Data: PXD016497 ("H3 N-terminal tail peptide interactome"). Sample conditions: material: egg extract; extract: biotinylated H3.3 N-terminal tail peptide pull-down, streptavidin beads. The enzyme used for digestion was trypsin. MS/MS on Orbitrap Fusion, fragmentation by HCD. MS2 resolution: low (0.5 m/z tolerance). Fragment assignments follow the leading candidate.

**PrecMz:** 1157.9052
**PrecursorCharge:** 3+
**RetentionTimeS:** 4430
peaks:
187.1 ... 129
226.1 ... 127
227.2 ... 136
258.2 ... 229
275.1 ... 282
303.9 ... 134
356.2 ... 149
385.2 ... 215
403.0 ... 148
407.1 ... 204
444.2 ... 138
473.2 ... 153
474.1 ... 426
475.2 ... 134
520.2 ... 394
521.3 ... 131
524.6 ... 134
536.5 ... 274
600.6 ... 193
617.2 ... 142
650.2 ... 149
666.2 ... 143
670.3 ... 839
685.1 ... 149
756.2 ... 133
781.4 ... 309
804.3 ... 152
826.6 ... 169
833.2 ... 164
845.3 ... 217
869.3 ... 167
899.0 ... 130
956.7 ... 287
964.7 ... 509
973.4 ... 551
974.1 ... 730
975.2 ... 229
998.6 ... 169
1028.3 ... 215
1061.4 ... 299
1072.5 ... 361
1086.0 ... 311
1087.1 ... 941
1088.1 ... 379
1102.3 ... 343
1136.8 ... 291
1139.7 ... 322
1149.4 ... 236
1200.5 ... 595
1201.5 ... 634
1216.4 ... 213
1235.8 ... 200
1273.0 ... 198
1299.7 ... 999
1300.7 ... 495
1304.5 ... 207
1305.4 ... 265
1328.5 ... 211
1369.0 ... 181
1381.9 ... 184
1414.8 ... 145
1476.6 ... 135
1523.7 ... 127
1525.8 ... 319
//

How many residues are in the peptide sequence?
31 amino acid residues.

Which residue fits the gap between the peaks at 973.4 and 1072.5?
They sit 99.1 apart, and that matches valine (V) (residue mass 99.1).

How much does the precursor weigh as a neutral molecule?
First m/z − 1.00728, then × 3: 3470.694 Da.

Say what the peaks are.
275.1: y2
403.0: y3
474.1: y4
670.3: y6
1028.3: y9
1304.5: y11
974.1: y17++
1087.1: y19++
1136.8: y20++
1476.6: y26++
407.1: b4
520.2: b5
617.2: b6
845.3: b8
973.4: b9
1072.5: b10
1299.7: b12
1525.8: b14
1149.4: b21++
385.2: y3-H2O
1200.5: y21++ or b11
475.2: y4 M+1
521.3: b5 M+1
1300.7: b12 M+1

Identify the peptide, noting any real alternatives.
VAHVLPVEQVQVPEPESSELEM(+15.99)DDQPVAQQK - almost certain